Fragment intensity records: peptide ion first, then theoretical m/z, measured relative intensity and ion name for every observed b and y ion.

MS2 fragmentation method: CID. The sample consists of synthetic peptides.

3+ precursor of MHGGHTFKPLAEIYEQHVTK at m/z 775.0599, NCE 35
248.160  40 = y2
269.107  180 = b2
326.128  20 = b3
347.229  40 = y3
383.150  20 = b4
448.713  30 = b8(2+)
452.730  20 = y7(2+)
484.288  80 = y4
497.240  20 = b9(2+)
509.272  20 = y8(2+)
520.208  50 = b5
553.782  80 = b10(2+)
573.793  20 = y9(2+)
589.300  110 = b11(2+)
609.312  30 = y10(2+)
612.346  100 = y5
621.256  40 = b6
653.822  250 = b12(2+)
710.364  330 = b13(2+)
714.380  320 = y12(2+)
741.389  180 = y6
768.325  50 = b7
791.895  60 = b14(2+)
851.962  70 = y14(2+)
856.417  110 = b15(2+)
896.420  150 = b8
902.486  120 = y15(2+)
904.452  509 = y7
920.446  150 = b16(2+)
971.015  100 = y16(2+)
988.975  170 = b17(2+)
999.526  140 = y17(2+)
1017.536  180 = y8
1028.036  999 = y18(2+)
1038.510  340 = b18(2+)
1089.033  100 = b19(2+)
1096.566  40 = y19(2+)
1106.556  10 = b10
1146.579  130 = y9
1217.616  90 = y10
1306.636  10 = b12
1330.700  10 = y11
1427.753  70 = y12

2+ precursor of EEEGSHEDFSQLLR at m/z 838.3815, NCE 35
288.203  77 = y2
401.287  154 = y3
529.346  154 = y4
572.791  461 = y9(2+)
616.378  538 = y5
644.818  768 = y11(2+)
669.247  230 = b6
709.339  845 = y12(2+)
763.446  845 = y6
773.860  307 = y13(2+)
798.290  307 = b7
878.473  922 = y7
913.317  384 = b8
1007.516  999 = y8
1060.385  154 = b9
1144.575  538 = y9
1231.607  77 = y10
1288.628  230 = y11
1501.644  154 = b13

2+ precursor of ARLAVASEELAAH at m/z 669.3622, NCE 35
227.114  90 = y2
228.146  20 = b2
298.151  50 = y3
411.235  60 = y4
412.267  40 = b4
464.248  40 = b9(2+)
511.335  80 = b5
520.790  50 = b10(2+)
540.278  40 = y5
556.309  50 = b11(2+)
582.372  80 = b6
591.828  10 = b12(2+)
633.844  10 = y12(2+)
756.352  40 = y7
798.447  100 = b8
827.389  60 = y8
926.458  20 = y9
927.489  230 = b9
997.495  20 = y10
1040.573  150 = b10
1110.579  40 = y11
1111.611  410 = b11
1182.648  999 = b12

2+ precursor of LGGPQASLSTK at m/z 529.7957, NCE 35
171.113  30 = b2
228.134  40 = b3
248.160  60 = y2
335.193  190 = y3
367.706  20 = y7(2+)
416.232  709 = y8(2+)
444.743  999 = y9(2+)
448.277  100 = y4
453.246  50 = b5
473.254  220 = y10(2+)
524.283  10 = b6
535.309  220 = y5
606.346  410 = y6
611.315  30 = b7
724.399  60 = b8
734.404  100 = y7
811.431  20 = b9
831.457  110 = y8
888.479  170 = y9
912.479  30 = b10
945.500  220 = y10

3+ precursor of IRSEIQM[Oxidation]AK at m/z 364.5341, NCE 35
147.113  30 = y1
218.150  50 = y2
243.637  120 = b4(2+)
247.126  140 = y4(2+)
270.192  60 = b2
300.179  320 = b5(2+)
303.668  150 = y5(2+)
365.185  10 = y3
411.705  100 = y7(2+)
437.726  90 = b7(2+)
473.245  80 = b8(2+)
486.267  659 = b4
489.755  50 = y8(2+)
493.244  999 = y4
599.351  110 = b5
606.328  50 = y5

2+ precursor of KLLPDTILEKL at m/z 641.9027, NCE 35
242.186  70 = b2
260.197  150 = y2
284.179  20 = b5(2+)
355.270  340 = b3
389.239  60 = y3
416.245  20 = y7(2+)
452.323  110 = b4
464.771  60 = y8(2+)
502.324  180 = y4
512.308  60 = b9(2+)
521.313  60 = y9(2+)
567.350  310 = b5
576.355  270 = b10(2+)
577.855  40 = y10(2+)
615.408  70 = y5
668.398  30 = b6
716.455  220 = y6
781.482  210 = b7
831.482  40 = y7
894.566  270 = b8
928.535  999 = y8
1023.608  659 = b9
1041.619  390 = y9
1151.703  50 = b10
1154.703  260 = y10

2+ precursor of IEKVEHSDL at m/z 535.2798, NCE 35
243.134  110 = b2
247.129  30 = y2
334.161  40 = y3
368.703  30 = b6(2+)
371.229  40 = b3
412.219  70 = b7(2+)
414.217  300 = y7(2+)
470.297  999 = b4
471.220  190 = y4
478.738  400 = y8(2+)
599.340  110 = b5
600.262  130 = y5
699.331  250 = y6
736.399  180 = b6
823.431  60 = b7
827.426  450 = y7
938.458  40 = b8
956.468  90 = y8

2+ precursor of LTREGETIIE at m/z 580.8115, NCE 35
215.139  20 = b2
261.145  290 = y2
371.240  40 = b3
374.229  20 = y3
394.201  20 = b7(2+)
450.743  440 = b8(2+)
475.276  40 = y4
500.283  20 = b4
507.285  739 = b9(2+)
557.304  30 = b5
686.347  120 = b6
787.394  100 = b7
790.383  20 = y7
900.479  999 = b8
946.484  20 = y8
1013.563  280 = b9

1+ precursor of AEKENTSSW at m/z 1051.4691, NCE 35
329.182  60 = b3
379.161  30 = y3
458.225  280 = b4
480.209  40 = y4
572.267  220 = b5
594.252  120 = y5
673.315  579 = b6
723.294  100 = y6
760.347  470 = b7
847.379  849 = b8
851.389  999 = y7
980.432  100 = y8

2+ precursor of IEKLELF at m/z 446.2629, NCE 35
166.086  420 = y1
243.134  400 = b2
279.170  210 = y2
363.723  190 = b6(2+)
371.229  50 = b3
389.721  10 = y6(2+)
408.213  100 = y3
484.313  100 = b4
521.297  40 = y4
613.356  240 = b5
649.392  999 = y5
726.440  769 = b6
778.435  380 = y6